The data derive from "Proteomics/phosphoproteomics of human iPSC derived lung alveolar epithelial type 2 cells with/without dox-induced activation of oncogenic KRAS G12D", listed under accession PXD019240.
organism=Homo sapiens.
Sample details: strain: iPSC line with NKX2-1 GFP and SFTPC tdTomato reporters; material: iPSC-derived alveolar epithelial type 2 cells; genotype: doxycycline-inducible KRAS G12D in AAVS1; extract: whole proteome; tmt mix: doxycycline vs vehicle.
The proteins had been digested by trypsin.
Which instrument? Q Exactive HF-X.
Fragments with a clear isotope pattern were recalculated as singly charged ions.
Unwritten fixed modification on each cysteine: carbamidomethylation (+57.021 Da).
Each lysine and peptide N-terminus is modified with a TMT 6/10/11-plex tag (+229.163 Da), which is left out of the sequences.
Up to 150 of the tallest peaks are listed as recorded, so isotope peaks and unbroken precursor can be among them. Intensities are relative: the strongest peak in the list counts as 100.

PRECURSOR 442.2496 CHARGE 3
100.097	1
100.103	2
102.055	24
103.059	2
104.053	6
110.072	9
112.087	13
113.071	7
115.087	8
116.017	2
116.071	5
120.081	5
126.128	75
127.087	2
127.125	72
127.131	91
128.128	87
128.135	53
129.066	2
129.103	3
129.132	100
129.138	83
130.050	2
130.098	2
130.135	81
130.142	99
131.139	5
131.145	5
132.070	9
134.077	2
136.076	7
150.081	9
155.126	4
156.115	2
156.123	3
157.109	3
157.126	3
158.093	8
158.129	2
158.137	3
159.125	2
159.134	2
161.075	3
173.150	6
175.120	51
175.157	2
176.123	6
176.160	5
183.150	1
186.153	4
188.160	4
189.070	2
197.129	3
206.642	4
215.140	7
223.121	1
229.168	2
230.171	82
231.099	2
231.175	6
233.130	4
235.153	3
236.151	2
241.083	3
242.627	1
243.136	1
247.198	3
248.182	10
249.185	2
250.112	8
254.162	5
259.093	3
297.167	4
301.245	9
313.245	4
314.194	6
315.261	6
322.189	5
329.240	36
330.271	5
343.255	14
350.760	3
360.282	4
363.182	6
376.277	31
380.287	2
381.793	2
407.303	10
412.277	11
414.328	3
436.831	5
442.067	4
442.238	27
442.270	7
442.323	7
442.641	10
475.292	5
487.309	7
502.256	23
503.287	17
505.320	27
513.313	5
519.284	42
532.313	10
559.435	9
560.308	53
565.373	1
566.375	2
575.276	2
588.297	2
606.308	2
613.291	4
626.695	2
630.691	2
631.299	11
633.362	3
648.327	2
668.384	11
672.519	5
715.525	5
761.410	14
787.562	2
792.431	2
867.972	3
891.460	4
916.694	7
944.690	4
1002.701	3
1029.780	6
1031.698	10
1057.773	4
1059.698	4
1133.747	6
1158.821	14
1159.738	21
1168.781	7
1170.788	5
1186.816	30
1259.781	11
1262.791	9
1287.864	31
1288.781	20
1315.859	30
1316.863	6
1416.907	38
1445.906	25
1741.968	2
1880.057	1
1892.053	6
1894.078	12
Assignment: LCGPYEK 95%
Modified residues: only the fixed ones | Chemical formula: C54[13C]8H99N11[15N]2O16S | Precursor error: +0.5 ppm | Intensity explained: 54% | Cleavages seen: 6 of 6 | Species: Homo sapiens | Observed mass: 1323.727 Da | Residues whose order the peaks leave open: none
Peak identities:
* 376.28 = y1
* 505.32 = y2
* 668.38 = y3
* 343.26 = b1
* 503.29 = b2
* 560.31 = b3
* 487.31 = y2-H2O
* 315.26 = a1
* 475.29 = a2
* 532.31 = a3
* 102.06 = Imm-E
* 136.08 = Imm-Y
* 230.17 = intact tag
* 126.13 = reporter ion
* 127.13 = reporter ion
* 127.13 = reporter ion
* 128.13 = reporter ion
* 128.14 = reporter ion
* 129.13 = reporter ion
* 129.14 = reporter ion
* 130.14 = reporter ion
* 130.14 = reporter ion
* 131.14 = reporter ion
* 131.15 = reporter ion
* 103.06 = Imm-E 13C
* 231.18 = intact tag 13C